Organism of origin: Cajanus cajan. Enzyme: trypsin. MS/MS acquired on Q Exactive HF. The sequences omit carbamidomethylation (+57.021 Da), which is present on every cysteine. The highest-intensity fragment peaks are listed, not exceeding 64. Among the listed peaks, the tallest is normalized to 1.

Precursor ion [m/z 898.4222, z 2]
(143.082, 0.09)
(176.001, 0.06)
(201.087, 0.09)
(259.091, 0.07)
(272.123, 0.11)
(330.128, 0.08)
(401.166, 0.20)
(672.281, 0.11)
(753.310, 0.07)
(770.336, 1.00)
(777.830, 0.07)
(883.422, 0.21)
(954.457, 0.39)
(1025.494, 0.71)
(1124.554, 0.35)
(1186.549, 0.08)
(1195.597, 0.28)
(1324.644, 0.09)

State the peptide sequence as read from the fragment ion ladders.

Neutral precursor mass: 1794.830 Da, from m/z 898.4222 at charge 2+.

Starting from water plus a proton (19.018), the y series reads from the C-terminus:
y 770.336: +751.318 = residues left unassigned
y 883.422: +113.086 = L/I
y 954.457: +71.035 = A
y 1025.494: +71.037 = A
y 1124.554: +99.060 = V
y 1195.597: +71.043 = A
y 1324.644: +129.047 = E
Whole peptide (MH+) minus the last y ion: 471.19 = residues left unassigned

b-ion series, N-terminus onward, starting at 1.007 (a proton):
b2 143.082: +142.075 = a gap consistent with A + A
b3 272.123: +129.041 = E
b4 401.166: +129.043 = E
b 672.281: +271.115 = maybe D + R; order not shown

Joining the ladders at b 401.166 and y 1324.644: 71.03 = A

These singly charged ions give only part of the sequence: (142.075 Da)EEAEAVAAL(751.318 Da). Each L may be isoleucine.

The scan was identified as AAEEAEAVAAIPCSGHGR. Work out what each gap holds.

The gap of 142.075 is AA, calculated 142.074.
The gap of 751.318 is PC(+57.02)SGHGR, calculated 751.318.
Whole peptide: calculated 1794.832 Da, measured 1794.830.

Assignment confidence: confident
Peaks accounted for:
ion	m/z
b2	143.082
internal-AE	201.087
internal-EE	259.091
b3	272.123
internal-AEE	330.128
b4	401.166
b7	672.281
y7-NH3	753.310
y7	770.336
y8	883.422
y9	954.457
y10	1025.494
y11	1124.554
y12	1195.597
y13	1324.644